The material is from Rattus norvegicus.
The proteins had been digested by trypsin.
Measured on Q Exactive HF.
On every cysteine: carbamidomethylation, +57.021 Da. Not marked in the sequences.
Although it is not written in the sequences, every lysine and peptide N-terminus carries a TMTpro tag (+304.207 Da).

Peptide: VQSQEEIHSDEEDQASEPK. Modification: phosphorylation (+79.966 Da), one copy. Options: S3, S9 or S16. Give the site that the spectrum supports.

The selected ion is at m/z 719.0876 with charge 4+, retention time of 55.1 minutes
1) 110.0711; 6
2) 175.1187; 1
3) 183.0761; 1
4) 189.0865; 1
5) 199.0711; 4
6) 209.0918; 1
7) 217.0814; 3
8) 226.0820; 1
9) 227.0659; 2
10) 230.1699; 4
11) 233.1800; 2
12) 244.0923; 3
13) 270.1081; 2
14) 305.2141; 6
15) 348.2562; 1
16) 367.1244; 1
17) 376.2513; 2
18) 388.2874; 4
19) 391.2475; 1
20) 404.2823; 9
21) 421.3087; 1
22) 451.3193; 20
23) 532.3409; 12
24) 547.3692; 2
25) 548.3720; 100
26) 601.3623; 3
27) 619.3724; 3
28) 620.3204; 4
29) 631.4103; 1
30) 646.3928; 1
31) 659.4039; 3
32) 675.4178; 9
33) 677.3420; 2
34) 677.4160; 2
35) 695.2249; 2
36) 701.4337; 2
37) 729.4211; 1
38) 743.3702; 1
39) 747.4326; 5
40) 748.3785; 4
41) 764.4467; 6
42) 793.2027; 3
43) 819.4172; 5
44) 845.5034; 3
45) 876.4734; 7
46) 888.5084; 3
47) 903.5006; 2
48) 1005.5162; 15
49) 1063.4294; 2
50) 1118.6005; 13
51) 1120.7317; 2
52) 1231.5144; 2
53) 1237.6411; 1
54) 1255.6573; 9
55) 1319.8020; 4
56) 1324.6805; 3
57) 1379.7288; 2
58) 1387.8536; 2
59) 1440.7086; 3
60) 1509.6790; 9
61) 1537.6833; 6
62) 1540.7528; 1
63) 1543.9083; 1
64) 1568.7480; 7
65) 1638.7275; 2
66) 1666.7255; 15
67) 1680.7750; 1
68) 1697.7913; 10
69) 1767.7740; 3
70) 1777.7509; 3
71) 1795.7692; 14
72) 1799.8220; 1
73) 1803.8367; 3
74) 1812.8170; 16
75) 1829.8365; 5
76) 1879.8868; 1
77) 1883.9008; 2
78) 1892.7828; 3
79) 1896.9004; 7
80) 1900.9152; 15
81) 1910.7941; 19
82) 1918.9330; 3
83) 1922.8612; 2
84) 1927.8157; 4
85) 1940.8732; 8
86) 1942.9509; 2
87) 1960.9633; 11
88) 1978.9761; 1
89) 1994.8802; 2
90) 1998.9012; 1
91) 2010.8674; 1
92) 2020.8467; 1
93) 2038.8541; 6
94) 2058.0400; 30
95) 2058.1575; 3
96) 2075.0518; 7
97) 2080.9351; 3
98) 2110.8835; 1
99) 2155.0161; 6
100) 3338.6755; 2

The modification must be on S9, not on S3, to fit b6 at 1005.5162, b7 at 1118.6005 and b8 at 1255.6573. When tested against b11 at 1666.7255, b12 at 1795.7692 and b13 at 1910.7941, the placement at S9 holds and the placement at S16 does not. The modification lies on S9, hence VQSQEEIHS[Phospho]DEEDQASEPK.

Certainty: confident
Matched peaks:
- immonium H, 110.0711
- int SE-CO, 189.0865
- int SE-H2O, 199.0711
- int SE, 217.0814
- int DQ, 244.0923
- intact tag, 305.2141
- b1, 404.2823
- y1, 451.3193
- b2, 532.3409
- y2, 548.3720
- b3-H2O, 601.3623
- b3, 619.3724
- y3-H2O, 659.4039
- y3, 677.4160
- b4-H2O, 729.4211
- b4, 747.4326
- y4, 764.4467
- b5, 876.4734
- b6, 1005.5162
- b7, 1118.6005
- b8-H2O, 1237.6411
- b8, 1255.6573
- b9-H3PO4, 1324.6805
- a10, 1509.6790
- b10, 1537.6833
- b11-H3PO4, 1568.7480
- a11, 1638.7275
- b11, 1666.7255
- b12-H3PO4, 1697.7913
- a12, 1767.7740
- b12-H2O, 1777.7509
- b12, 1795.7692
- b13-H3PO4, 1812.8170
- b13-H2O, 1892.7828
- b13, 1910.7941
- b14-H3PO4, 1940.8732
- a14, 2010.8674
- b14-H2O, 2020.8467
- b14, 2038.8541